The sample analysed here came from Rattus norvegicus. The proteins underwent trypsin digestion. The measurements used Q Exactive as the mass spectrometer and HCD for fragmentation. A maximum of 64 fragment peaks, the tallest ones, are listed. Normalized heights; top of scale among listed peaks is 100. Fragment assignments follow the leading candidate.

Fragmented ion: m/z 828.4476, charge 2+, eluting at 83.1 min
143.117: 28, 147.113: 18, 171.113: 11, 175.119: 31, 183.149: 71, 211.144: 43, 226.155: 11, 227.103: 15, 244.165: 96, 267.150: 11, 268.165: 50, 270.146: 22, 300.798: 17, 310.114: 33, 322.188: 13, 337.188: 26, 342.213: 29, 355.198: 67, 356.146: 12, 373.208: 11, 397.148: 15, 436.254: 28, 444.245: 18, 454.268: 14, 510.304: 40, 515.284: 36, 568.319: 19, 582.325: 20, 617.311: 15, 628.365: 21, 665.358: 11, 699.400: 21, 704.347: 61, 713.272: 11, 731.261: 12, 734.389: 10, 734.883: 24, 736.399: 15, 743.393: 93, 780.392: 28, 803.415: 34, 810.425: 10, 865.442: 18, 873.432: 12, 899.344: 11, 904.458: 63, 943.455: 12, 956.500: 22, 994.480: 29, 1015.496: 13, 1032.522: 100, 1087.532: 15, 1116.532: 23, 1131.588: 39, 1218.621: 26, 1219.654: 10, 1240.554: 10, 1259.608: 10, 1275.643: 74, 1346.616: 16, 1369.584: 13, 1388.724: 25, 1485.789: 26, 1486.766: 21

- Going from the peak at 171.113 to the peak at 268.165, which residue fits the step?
  It works out to 97.052, which fits proline (P) (residue mass 97.053).

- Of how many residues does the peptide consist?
  It contains 16 residues.

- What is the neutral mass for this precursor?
  The value is 1654.881 Da, the product of (m/z − 1.00728) and 2.

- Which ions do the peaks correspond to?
  y1: 175.119
y2: 322.188
y5: 617.311
y6: 704.347
y7: 803.415
y8: 904.458
y9: 1032.522
y10: 1131.588
y11: 1218.621
y12: 1275.643
y13: 1388.724
y14: 1485.789
y14^2+: 743.393
b2: 171.113
b3: 268.165
y9-NH3: 1015.496
y14-H2O^2+: 734.389
y14-NH3^2+: 734.883
a2: 143.117
PL-CO internal: 183.149
PL internal: 211.144
PLGS internal: 355.198
PLGSV internal: 454.268
PLGSVQ internal: 582.325

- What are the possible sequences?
  1) AVPLGSVQTVSGHTFR - very high
Likely co-fragmented peptide: KAAAPAPEEEMDEC[+57.0215]EQALAAEPK (3+), giving y1 147.113, y2 244.165, b4 342.213, y3 373.208, y4 444.245, b6 510.304, y5 515.284, y6 628.365, y7 699.400, b8 736.399, b9 865.442, y9 956.500, b10 994.480, y10 1116.532, b12 1240.554, b13 1369.584